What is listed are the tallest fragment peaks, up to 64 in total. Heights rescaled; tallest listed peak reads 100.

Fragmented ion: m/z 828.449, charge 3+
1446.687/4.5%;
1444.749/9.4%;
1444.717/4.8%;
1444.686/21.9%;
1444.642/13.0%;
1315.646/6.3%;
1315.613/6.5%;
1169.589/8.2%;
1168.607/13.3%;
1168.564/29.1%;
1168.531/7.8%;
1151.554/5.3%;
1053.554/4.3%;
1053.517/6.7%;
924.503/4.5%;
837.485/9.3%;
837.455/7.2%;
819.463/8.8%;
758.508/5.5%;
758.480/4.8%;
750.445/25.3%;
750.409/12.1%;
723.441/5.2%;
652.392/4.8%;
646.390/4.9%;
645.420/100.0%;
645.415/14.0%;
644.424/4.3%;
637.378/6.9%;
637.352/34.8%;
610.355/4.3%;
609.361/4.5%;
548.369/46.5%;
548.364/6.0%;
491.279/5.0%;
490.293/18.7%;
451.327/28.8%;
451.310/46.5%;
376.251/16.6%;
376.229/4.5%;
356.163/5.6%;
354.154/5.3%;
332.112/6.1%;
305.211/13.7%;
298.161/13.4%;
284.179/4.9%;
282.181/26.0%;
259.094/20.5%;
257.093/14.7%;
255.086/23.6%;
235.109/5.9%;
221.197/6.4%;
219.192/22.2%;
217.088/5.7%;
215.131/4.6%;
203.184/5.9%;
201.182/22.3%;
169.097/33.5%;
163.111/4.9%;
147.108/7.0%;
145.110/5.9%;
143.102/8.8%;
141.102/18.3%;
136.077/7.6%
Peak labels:
451.310: y1
548.369: y2
645.420: y3
758.508: y4
376.251: b1
490.293: b2
637.352: b3
750.445: b4
837.485: b5
924.503: b6
1053.554: b7
1168.564: b8
1315.646: b9
1444.686: b10
819.463: b5-H2O
1151.554: b8-NH3
609.361: a3
141.102: internal PA-CO
169.097: internal PA
282.181: internal PAL
305.211: cleaved tag
Candidates, best first:
1) [iTRAQ8plex]-ANFLSSEDFEPALIPPK[iTRAQ8plex]	99%
Molecular formula: C101[13C]14H179N25[15N]2O33
Calculated mass: 2482.3569 Da
Explained intensity: 55%
Bond coverage: 14 of 16
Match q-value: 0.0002
Precursor neutral mass: 2482.325 Da

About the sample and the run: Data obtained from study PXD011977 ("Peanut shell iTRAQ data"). Organism of origin: Arachis hypogaea. Recorded for this sample: run type: fraction series; material: shell; extract: high-pH reversed-phase peptide fraction; itraq channels: mixed treatment conditions. Protease used: trypsin. The mass spectrometer was TripleTOF 5600.